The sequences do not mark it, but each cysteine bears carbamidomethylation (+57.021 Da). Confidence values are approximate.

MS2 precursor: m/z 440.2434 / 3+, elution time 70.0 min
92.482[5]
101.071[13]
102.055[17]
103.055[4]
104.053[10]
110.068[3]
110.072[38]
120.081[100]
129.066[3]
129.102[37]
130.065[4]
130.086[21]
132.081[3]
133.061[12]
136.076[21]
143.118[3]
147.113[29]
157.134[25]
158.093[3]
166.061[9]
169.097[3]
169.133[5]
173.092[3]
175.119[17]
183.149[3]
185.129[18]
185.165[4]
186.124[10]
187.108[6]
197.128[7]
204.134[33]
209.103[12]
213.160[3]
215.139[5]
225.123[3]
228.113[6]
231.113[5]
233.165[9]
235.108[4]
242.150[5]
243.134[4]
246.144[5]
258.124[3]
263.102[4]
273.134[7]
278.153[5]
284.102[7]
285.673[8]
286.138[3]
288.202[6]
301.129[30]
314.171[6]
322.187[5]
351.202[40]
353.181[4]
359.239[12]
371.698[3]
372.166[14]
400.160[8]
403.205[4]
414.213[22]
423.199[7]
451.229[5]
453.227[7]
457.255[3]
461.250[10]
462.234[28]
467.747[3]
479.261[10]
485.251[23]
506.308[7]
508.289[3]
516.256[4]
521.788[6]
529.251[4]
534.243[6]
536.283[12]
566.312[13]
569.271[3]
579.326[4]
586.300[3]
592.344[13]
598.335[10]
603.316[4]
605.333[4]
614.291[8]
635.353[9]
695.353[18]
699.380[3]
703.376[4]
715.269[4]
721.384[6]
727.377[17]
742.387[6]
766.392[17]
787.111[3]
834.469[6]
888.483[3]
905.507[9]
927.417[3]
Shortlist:
- IYHALELQFGK (secure)
PTMs: none
Elemental formula: C63H95N15O16
From protein: Bifunctional UDP-N-acetylglucosamine 2-epimerase/N-acetylmannosamine kinase (gne, A0A8C4E0Z5)
Protein positions: 376-386
Taxon: Dicentrarchus labrax
Neutral mass: 1317.708 Da
Fragment assignments:
* 120.08 = Imm-F
* 351.20 = y3
* 110.07 = Imm-H
* 129.10 = y1-H2O
* 204.13 = y2
* 301.13 = internal-YH
* 147.11 = y1
* 462.23 = y4-NH3
* 157.13 = internal-AL-CO
* 485.25 = b4
* 414.21 = b3
* 130.09 = y1-NH3
* 136.08 = Imm-Y
* 185.13 = internal-AL
* 102.06 = Imm-E
* 727.38 = b6
* 372.17 = internal-YHA
* 101.07 = Imm-Q
* 592.34 = y5
* 209.10 = internal-HA
* 461.25 = y4-H2O
* 479.26 = y4
* 598.34 = b5
* 186.12 = y2-H2O
* 905.51 = y8
* 273.13 = internal-YH-CO
* 834.47 = y7
* 721.38 = y6
* 187.11 = y2-NH3
* 521.79 = y9²⁺
* 314.17 = internal-ALE
* 215.14 = internal-LE-CO
* 242.15 = internal-LQ
* 451.23 = internal-HALE
* 322.19 = internal-HAL
* 243.13 = internal-LE
* 703.38 = y6-H2O
* 603.32 = y10²⁺
* 457.26 = a4
* 888.48 = y8-NH3
* 699.38 = a6
* 225.12 = internal-LE-H2O

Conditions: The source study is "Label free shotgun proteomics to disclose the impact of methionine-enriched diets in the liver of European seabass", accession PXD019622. Organism: Dicentrarchus labrax. The sample: material: liver; time: 85 days of feeding. Enzymatic digestion was performed using trypsin. Spectra from Q Exactive.